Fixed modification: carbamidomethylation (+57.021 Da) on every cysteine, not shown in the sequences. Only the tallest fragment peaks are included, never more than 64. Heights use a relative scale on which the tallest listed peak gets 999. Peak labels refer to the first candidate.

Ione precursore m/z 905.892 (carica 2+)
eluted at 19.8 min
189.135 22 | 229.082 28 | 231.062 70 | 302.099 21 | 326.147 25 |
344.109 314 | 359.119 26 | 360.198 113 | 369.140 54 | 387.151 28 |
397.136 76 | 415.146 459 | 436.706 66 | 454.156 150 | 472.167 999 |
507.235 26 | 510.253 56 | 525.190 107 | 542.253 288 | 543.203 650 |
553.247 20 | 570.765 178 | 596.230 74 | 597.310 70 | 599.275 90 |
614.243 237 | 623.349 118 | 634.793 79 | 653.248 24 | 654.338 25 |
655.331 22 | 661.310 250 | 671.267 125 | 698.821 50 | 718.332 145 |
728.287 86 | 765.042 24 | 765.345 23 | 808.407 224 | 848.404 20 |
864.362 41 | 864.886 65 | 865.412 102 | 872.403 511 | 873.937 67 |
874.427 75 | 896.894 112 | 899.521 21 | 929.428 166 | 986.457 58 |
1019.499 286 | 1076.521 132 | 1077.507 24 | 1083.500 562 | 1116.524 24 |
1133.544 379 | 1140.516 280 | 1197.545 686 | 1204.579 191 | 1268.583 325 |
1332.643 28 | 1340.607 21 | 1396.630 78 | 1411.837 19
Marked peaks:
189.14,y1 +R[+14.0157]
360.20,y3 +GN
507.24,y4 +M[+15.9949]
661.31,y6 +PG
718.33,y7 +G
872.40,y9 +PG
929.43,y10 +G
986.46,y11 +G
1083.50,y12 +P
542.25,y12²⁺
1140.52,y13 +G
570.77,y13²⁺
1197.55,y14 +G
599.28,y14²⁺
1268.58,y15 +A
634.79,y15²⁺
1396.63,y17 +GA
698.82,y17²⁺
229.08,b2 +[+42.0106]-AD
344.11,b3 +D
415.15,b4 +A
472.17,b5 +G
543.20,b6 +A
614.24,b7 +A
671.27,b8 +G
728.29,b9 +G
597.31,y6-CH4SO
808.41,y9-CH4SO
1019.50,y12-CH4SO
510.25,y12-CH4SO²⁺
1076.52,y13-CH4SO
1133.54,y14-CH4SO
1204.58,y15-CH4SO
1332.64,y17-CH4SO
397.14,b4-H2O
454.16,b5-H2O
525.19,b6-H2O
596.23,b7-H2O
653.25,b8-H2O
387.15,a4
896.89,precursor-H2O²⁺
231.06,internal DD
302.10,internal DDA
359.12,internal DDAG
Proposed sequence: [+42.0106]-ADDAGAAGGPGGPGGPGM[+15.9949]GNR[+14.0157] [0.99]
Calculated monoisotopic mass: 1809.7700 Da
Intensity explained: 91%
Protein: Small ribosomal subunit protein uS5 (RPS2, P15880)
Position in protein: 2-22
Precursor neutral mass: 1809.769 Da

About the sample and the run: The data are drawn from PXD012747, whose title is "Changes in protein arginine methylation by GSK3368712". Species: Homo sapiens. Digestion of the proteins employed trypsin. Acquired with HCD fragmentation.